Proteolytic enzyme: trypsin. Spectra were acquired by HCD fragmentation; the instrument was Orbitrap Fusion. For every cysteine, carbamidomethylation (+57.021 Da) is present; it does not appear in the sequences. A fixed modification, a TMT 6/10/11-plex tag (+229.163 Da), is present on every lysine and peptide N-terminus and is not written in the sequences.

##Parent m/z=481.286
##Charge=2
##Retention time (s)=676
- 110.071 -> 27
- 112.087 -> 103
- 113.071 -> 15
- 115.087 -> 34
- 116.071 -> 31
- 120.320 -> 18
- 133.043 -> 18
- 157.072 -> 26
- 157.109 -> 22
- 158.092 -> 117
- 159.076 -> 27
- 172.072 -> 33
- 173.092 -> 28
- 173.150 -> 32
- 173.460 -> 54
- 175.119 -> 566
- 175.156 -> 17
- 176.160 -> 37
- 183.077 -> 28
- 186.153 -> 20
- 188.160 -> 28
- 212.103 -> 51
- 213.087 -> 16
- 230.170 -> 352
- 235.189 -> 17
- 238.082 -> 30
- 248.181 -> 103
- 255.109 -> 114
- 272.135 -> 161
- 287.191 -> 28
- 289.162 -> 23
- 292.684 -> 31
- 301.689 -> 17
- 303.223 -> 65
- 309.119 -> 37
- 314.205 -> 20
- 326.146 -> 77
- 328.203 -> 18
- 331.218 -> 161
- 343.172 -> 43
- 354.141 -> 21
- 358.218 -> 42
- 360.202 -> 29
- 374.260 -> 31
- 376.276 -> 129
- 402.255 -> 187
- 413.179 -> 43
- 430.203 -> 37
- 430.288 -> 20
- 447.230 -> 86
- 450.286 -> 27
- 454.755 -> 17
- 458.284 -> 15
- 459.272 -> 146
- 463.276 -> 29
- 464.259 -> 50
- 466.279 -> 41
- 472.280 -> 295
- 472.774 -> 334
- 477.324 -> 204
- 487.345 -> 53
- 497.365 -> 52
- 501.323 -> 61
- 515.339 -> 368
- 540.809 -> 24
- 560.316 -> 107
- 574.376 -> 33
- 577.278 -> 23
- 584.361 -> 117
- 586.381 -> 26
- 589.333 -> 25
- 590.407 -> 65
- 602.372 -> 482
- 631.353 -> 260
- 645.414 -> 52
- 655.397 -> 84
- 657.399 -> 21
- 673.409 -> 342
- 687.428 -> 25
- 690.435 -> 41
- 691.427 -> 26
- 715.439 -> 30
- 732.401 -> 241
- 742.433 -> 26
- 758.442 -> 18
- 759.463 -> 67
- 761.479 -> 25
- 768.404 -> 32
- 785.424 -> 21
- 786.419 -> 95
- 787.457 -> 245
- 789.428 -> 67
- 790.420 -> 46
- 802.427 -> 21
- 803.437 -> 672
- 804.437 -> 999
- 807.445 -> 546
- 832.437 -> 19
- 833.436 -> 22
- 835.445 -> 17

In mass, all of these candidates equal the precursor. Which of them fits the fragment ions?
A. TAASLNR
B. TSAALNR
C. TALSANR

C. b and y ions matched to peaks: 8 for A, 7 for B and 12 for C.

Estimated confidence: 0.99
Explained peaks: {"imm(R-NH3)": 112.087, "y_1-H2O": 157.109, "y_1-NH3": 158.092, "int SA": 159.076, "y_1": 175.119, "intact tag": 230.170, "y_2-NH3": 272.135, "y_2": 289.162, "a_1": 303.223, "b_1": 331.218, "y_3-NH3": 343.172, "y_3": 360.202, "a_2": 374.260, "b_2": 402.255, "y_4-NH3": 430.203, "y_4": 447.230, "p-H2O(2+)": 472.280, "p-NH3(2+)": 472.774, "a_3": 487.345, "b_3": 515.339, "y_5": 560.316, "a_4": 574.376, "b_4-H2O": 584.361, "b_4": 602.372, "y_6": 631.353, "a_5": 645.414, "b_5-H2O": 655.397, "b_5": 673.409, "b_6": 787.457}